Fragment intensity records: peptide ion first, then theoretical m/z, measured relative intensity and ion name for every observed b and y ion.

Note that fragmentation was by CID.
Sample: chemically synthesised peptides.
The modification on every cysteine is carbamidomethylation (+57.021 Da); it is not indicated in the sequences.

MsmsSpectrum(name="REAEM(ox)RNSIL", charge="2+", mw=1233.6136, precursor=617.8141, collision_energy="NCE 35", x=[245.186,286.151,317.137,332.218,357.188,375.202,395.187,446.261,452.209,475.242,486.231,495.725,539.763,552.267,602.362,633.266,749.397,789.367,878.440,949.477,1078.520], abundance=[2,9,1,1,10,2,9,8,10,1,100,14,1,22,7,4,52,2,1,8,7], assignment=["y2","b2","b5++","y3","b3","y6++","b6++","y4","b7++","y8++","b4","b8++","y9++","b9++","y5","b5","y6","b6","y7","y8","y9"])

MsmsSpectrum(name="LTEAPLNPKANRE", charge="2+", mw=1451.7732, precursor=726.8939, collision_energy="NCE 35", x=[215.139,304.162,344.182,357.698,415.219,418.204,471.262,489.242,512.271,518.295,519.788,555.307,575.317,617.337,619.828,625.356,653.367,670.352,714.389,739.398,828.432,836.451,941.516,964.546,1035.583,1038.569,1109.606,1149.626,1238.649,1305.727,1339.696], abundance=[2,1,3,2,9,5,3,16,2,1,74,81,1,4,34,3,27,23,50,5,26,1,7,3,4,100,9,2,10,1,1], assignment=["b2","y2","b3","y6++","b4","y3","y8++","y4","b5","b10++","y9++","y10++","b11++","y5","y11++","b6","b12++","y12++","y6","b7","y7","b8","y8","b9","b10","y9","y10","b11","y11","b12","y12"])

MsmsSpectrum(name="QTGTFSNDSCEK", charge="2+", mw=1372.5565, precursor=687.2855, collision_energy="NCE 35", x=[230.114,276.155,287.135,388.183,420.164,436.186,493.698,523.218,535.251,544.222,572.732,622.283,623.256,638.245,736.326,752.288,839.320,851.353,938.385,986.388,1087.436,1098.416,1144.458,1227.458,1245.505], abundance=[4,4,1,2,1,9,7,65,5,6,15,2,4,20,2,29,100,5,1,41,4,1,20,4,2], assignment=["b2","y2","b3","b4","y7++","y3","y8++","y4","b5","y9++","y10++","b6","y11++","y5","b7","y6","y7","b8","b9","y8","y9","b10","y10","b11","y11"])

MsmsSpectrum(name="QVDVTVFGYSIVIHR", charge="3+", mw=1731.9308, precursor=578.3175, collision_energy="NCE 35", x=[175.119,213.135,228.134,262.669,312.178,319.211,343.161,362.727,425.262,442.230,444.259,472.769,524.330,543.277,546.303,595.838,637.414,642.346,646.362,695.896,724.446,753.409,789.414,802.943,846.436,887.510,944.531,1009.499,1091.600,1209.615,1291.716,1308.683], abundance=[1,1,2,1,2,1,1,2,17,2,3,5,9,2,18,19,5,1,100,7,3,32,1,3,1,1,2,1,1,1,1,1], assignment=["y1","y3++","b2","y4++","y2","y5++","b3","y6++","y3","b4","y7++","y8++","y4","b5","y9++","y10++","y5","b6","y11++","y12++","y6","y13++","b7","y14++","b8","y7","y8","b9","y9","b11","y11","b12"])

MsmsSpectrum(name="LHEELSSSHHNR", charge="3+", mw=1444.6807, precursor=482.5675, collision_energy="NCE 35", x=[175.119,213.614,251.150,255.121,282.143,289.162,311.663,325.660,355.179,369.176,380.193,398.695,412.692,426.221,442.211,469.234,509.235,510.741,533.755,563.280,579.270,598.276,622.320,636.292,650.312,666.806,709.352,737.344,796.384,824.376,883.416,937.460,1020.474,1195.545], abundance=[1,1,28,1,3,3,1,1,1,2,5,1,2,10,1,8,2,2,12,3,2,100,2,1,2,7,1,1,1,2,1,1,1,1], assignment=["y1","y3++","b2","b4++","y4++","y2","b5++","y5++","b6++","y6++","b3","b7++","y7++","y3","b8++","y8++","b4","b9++","y9++","y4","b10++","y10++","b5","b11++","y5","y11++","b6","y6","b7","y7","b8","y8","b9","y10"])

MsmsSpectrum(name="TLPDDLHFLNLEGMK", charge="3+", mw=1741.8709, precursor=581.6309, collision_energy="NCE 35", x=[215.139,232.612,278.153,312.192,335.175,346.176,396.698,427.219,464.217,476.252,526.774,542.246,544.781,577.301,601.324,655.330,658.837,691.344,704.859,716.350,764.877,792.389,798.890,804.428,821.419,951.497,1088.556,1201.640], abundance=[7,1,1,1,1,1,1,1,1,1,1,1,1,1,1,1,1,1,1,1,100,1,1,1,1,1,1,1], assignment=["b2","y4++","y2","b3","y3","y6++","b7++","b4","y4","y8++","b9++","b5","y9++","y5","y10++","b6","y11++","y6","b12++","y12++","y13++","b7","b14++","y7","y14++","y8","y9","y10"])

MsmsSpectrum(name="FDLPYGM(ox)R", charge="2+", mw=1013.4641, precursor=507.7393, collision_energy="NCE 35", x=[175.119,263.103,320.150,322.154,376.187,376.692,379.176,434.205,473.239,542.239,636.303,639.292,693.324,752.376,840.360,867.403], abundance=[4,23,10,1,58,58,8,4,5,9,3,100,1,21,2,4], assignment=["y1","b2","y5++","y2","b3","y6++","y3","y7++","b4","y4","b5","y5","b6","y6","b7","y7"])

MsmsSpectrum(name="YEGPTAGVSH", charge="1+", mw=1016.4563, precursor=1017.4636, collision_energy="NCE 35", x=[293.113,342.177,350.135,399.199,447.187,470.236,548.235,571.283,619.272,668.336,676.294,725.358,775.362,854.400,862.394], abundance=[1,3,2,14,3,12,2,3,4,16,6,100,39,5,29], assignment=["b2","y3","b3","y4","b4","y5","b5","y6","b6","y7","b7","y8","b8","y9","b9"])

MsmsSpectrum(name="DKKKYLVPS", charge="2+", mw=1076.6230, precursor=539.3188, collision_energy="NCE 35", x=[203.103,244.129,302.171,332.195,353.710,372.224,388.737,415.255,438.271,481.805,486.797,578.318,663.382,706.413,776.466,834.508,875.535,962.603,972.588], abundance=[58,1,8,1,1,7,1,1,7,7,61,1,1,1,21,1,100,1,1], assignment=["y2","b2","y3","b5++","y6++","b3","b6++","y4","b7++","y8++","b8++","y5","b5","y6","b6","y7","b7","y8","b8"])

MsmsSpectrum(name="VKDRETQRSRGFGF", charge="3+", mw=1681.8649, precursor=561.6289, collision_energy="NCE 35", x=[166.086,172.102,223.108,228.171,250.153,292.153,314.674,335.669,343.198,365.198,370.176,427.198,429.227,477.749,499.299,507.278,528.273,583.299,592.794,628.341,657.355,670.331,670.845,728.358,729.389,759.400,792.406,826.432,857.448,954.490,1013.549,1055.538,1184.581,1256.682], abundance=[4,1,6,3,1,1,1,1,6,1,1,1,4,11,8,73,100,2,10,31,1,27,27,7,7,8,1,1,2,1,1,1,1,1], assignment=["y1","b3++","y2","b2","b4++","y5++","b5++","y6++","b3","b6++","y3","y4","b7++","y8++","b4","b8++","y9++","y5","y10++","b5","b11++","y6","y11++","y12++","b6","b13++","y13++","y7","b7","y8","b8","y9","y10","b10"])

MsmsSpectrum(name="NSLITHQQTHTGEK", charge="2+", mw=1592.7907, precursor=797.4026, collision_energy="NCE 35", x=[276.155,315.166,333.177,428.250,434.225,461.741,512.265,529.298,533.257,571.283,580.794,583.781,631.318,640.323,666.357,672.331,696.865,724.350,740.381,800.390,922.474,928.448,1023.522,1065.507,1160.581,1166.555,1261.628,1279.639,1318.650,1392.723,1447.692,1479.755], abundance=[1,40,13,11,23,1,4,7,12,22,3,32,15,32,20,29,31,49,21,1,23,35,16,50,20,100,14,18,3,2,3,1], assignment=["y2","b3","y3","b4","y4","b8++","b9++","b5","y9++","y5","b10++","y10++","b11++","y11++","b6","y6","y12++","b13++","y13++","y7","b8","y8","b9","y9","b10","y10","b11","y11","b12","y12","b13","y13"])